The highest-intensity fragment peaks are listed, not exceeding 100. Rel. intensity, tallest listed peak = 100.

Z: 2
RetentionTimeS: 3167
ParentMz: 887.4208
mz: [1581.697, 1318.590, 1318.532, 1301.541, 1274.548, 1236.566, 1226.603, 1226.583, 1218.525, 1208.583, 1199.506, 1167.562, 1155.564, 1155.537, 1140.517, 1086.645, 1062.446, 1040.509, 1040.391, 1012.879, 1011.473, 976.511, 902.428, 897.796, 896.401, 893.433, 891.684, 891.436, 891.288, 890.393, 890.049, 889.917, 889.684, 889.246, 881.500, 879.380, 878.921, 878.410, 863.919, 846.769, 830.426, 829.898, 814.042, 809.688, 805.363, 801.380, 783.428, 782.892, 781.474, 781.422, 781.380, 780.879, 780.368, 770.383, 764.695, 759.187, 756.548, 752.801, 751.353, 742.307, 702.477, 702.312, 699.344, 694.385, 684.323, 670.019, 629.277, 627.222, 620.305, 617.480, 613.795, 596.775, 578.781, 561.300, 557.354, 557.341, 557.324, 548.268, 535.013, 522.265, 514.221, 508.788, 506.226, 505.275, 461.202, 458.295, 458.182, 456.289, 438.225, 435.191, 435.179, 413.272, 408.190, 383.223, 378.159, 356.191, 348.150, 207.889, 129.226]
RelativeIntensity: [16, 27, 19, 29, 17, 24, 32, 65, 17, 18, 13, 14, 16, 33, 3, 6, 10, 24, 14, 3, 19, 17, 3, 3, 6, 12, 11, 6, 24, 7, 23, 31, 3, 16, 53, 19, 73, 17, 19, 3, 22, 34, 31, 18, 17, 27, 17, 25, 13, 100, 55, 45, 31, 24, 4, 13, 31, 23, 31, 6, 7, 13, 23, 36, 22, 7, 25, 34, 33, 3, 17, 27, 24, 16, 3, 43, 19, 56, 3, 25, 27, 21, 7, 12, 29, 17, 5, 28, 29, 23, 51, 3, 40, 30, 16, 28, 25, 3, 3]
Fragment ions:
* 378.159 = b3
* 435.191 = b4
* 456.289 = y4
* 548.268 = b5
* 557.341 = y5
* 613.795 = y11++
* 781.422 = y7
* 878.410 = precursor-H2O++
* 878.921 = precursor-NH3++
* 1062.446 = b10-H2O
* 1155.564 = y10
* 1199.506 = b11-H2O
* 1208.583 = y11-H2O
* 1226.603 = y11
* 1318.590 = b12
Potential peptides:
- DVYGIADC(+57.02)VSHTPALR - 0.60

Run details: Experimental condition: organism: Macaca fascicularis; material: sperm. Enzyme used for proteolysis: trypsin. These spectra were measured on timsTOF Pro.